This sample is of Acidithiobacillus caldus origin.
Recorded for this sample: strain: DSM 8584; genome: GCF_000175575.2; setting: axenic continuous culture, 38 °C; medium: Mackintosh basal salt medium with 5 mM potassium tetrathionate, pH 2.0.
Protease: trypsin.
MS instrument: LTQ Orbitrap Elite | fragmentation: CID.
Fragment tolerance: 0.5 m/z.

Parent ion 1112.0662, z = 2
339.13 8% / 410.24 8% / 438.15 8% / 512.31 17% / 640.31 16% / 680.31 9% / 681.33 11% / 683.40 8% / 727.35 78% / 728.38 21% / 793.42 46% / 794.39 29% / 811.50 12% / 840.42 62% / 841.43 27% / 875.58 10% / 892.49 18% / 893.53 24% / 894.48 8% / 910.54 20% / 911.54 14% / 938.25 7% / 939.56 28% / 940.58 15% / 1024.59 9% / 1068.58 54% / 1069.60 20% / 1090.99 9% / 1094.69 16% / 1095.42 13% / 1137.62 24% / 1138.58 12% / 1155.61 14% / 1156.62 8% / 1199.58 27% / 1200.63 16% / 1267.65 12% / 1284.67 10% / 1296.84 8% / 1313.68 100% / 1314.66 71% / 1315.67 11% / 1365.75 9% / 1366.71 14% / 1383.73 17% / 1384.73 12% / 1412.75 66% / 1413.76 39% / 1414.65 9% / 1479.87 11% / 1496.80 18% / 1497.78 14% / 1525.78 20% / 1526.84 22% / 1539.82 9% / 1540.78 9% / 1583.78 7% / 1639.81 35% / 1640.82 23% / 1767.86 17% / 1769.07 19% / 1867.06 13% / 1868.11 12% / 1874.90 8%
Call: EQVVQNLVNMEVLSQYAMK [high]
Formula: C96H159N25O31S2
Theoretical neutral mass: 2222.1075 Da
Precursor error: +4.6 ppm
Intensity explained: 87%
Cleavages seen: 14 of 18
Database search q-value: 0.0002
Protein's organism: Acidithiobacillus caldus
Neutral mass: 2222.118 Da
Residues the ladder does not order: E1-V3, A17-K19
What each peak is:
mz,ion
1313.68,y11
727.35,y6
1314.66,y11 isotope
1412.75,y12
840.42,y7
1068.58,y9
793.42,b7-H2O
1413.76,y12 isotope
1639.81,y14
939.56,y8
1199.58,y10
841.43,y7 isotope
893.53,b8-NH3
1137.62,b10-H2O
1640.82,y14 isotope
1526.84,y13 isotope
728.38,y6 isotope
910.54,b8
1069.60,y9 isotope
1525.78,y13
892.49,b8-H2O
1496.80,b13
1767.86,y15
512.31,y4
1383.73,b12
1200.63,y10 isotope
640.31,y5
940.58,y8 isotope
1497.78,b13 isotope
1155.61,b10
1366.71,b12-NH3
911.54,b8 isotope
1867.06,y16
811.50,b7
1267.65,b11-NH3
1384.73,b12 isotope
1868.11,y16 isotope
681.33,b6-NH3
875.58,y15-H2O++
1284.67,b11
1024.59,b9
680.31,b6-H2O
1365.75,b12-H2O
1156.62,b10 isotope
894.48,b8-NH3 isotope
438.15,b4-H2O
339.13,b3-H2O
1874.90,b16
1583.78,b14